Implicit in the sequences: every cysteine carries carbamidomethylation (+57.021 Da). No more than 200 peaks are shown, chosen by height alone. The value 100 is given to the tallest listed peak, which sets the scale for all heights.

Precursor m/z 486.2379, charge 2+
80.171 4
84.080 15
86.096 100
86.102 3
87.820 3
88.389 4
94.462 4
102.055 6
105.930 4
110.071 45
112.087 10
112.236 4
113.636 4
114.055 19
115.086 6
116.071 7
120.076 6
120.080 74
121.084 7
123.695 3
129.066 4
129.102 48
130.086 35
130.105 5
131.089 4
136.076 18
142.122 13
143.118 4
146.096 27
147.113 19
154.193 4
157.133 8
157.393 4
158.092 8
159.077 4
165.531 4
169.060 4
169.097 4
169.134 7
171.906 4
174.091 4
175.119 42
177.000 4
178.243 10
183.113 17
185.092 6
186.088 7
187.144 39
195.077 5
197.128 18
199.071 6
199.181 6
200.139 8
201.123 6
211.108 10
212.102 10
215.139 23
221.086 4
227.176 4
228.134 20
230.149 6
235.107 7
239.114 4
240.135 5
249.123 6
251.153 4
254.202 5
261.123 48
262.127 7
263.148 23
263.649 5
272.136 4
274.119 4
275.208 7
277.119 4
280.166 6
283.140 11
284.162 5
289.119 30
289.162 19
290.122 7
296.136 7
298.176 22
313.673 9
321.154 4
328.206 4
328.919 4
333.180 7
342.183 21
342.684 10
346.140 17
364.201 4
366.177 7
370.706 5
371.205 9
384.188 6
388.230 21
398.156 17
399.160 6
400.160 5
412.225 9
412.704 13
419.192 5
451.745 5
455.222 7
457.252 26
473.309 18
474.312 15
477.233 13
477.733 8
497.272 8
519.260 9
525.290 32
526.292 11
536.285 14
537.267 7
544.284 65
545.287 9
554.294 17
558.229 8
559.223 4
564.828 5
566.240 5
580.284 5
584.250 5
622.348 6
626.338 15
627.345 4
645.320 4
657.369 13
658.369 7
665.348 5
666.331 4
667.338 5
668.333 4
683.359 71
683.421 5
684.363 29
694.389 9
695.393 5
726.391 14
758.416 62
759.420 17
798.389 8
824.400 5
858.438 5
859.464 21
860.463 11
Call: (+26.02)-FDGTHVNR (confidence 0.70)
Explained peaks:
y1	175.119
y2	289.162
y3	388.230
y4	525.290
y4(2+)	263.148
y5	626.338
y5(2+)	313.673
y6	683.359
y6(2+)	342.183
y7	798.389
b1	174.091
b2	289.119
b3	346.140
b5	584.250
y1-NH3	158.092
y2-NH3	272.136
y3-NH3	371.205
y6-H2O	665.348
y6-NH3	666.331
y6-H2O(2+)	333.180
b5-H2O	566.240
a1	146.096
a2	261.123
p-H2O(2+)	477.233
internal GTH	296.136
imm H	110.071
imm R-NH3	112.087
imm F	120.080
imm F M+1	121.084
a2 M+1	262.127
y4(2+) M+1	263.649
b2 M+1	290.122
y6(2+) M+1	342.684
p-H2O(2+) M+1	477.733
y4 M+1	526.292
y5 M+1	627.345
y6 M+1	684.363

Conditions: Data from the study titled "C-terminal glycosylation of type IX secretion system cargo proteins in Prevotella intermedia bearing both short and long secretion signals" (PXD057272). Taxon: Prevotella intermedia ATCC 25611 = DSM 20706. Sample details: strain: ATCC 25611; medium: brain-heart infusion and tryptic soy broth with hemin, vitamin K and cysteine; time: 24 h growth. The protease here was trypsin. The instrument used was Orbitrap Fusion Lumos.